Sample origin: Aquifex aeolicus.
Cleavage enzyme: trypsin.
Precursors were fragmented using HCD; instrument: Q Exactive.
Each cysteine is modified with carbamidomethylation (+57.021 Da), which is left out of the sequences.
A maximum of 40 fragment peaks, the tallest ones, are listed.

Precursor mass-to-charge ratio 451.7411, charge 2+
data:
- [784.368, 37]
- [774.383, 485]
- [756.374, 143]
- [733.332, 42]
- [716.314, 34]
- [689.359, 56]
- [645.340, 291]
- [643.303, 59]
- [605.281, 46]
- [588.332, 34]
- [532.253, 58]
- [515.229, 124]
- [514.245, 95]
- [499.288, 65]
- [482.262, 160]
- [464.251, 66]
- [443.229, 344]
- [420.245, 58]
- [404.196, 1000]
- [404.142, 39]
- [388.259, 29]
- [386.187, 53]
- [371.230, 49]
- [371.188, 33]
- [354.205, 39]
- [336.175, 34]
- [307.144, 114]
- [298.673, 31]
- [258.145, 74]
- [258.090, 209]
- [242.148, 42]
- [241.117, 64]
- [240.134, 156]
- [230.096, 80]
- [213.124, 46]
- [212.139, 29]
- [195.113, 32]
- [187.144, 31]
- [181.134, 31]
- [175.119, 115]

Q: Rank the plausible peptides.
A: KELQPCK
Estimated confidence: confident

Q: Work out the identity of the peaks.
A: PC-CO internal = 230.096, b2-H2O = 240.134, b2-NH3 = 241.117, LQ internal = 242.148, PC internal = 258.090, b2 = 258.145, b5++ = 298.673, y2 = 307.144, b3-NH3 = 354.205, b3 = 371.230, y3-H2O = 386.187, y3 = 404.196, precursor-NH3++ = 443.229, b4-NH3 = 482.262, b4 = 499.288, y4-H2O = 514.245, y4-NH3 = 515.229, y4 = 532.253, y5 = 645.340, b6 = 756.374, y6 = 774.383

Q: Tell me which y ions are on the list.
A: y2, y3, y4, y5 and y6.

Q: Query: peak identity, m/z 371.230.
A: The ion b3 accounts for m/z 371.230: the first 3 residues (KEL), charge 1+.

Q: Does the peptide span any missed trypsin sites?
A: 1 altogether: after K1.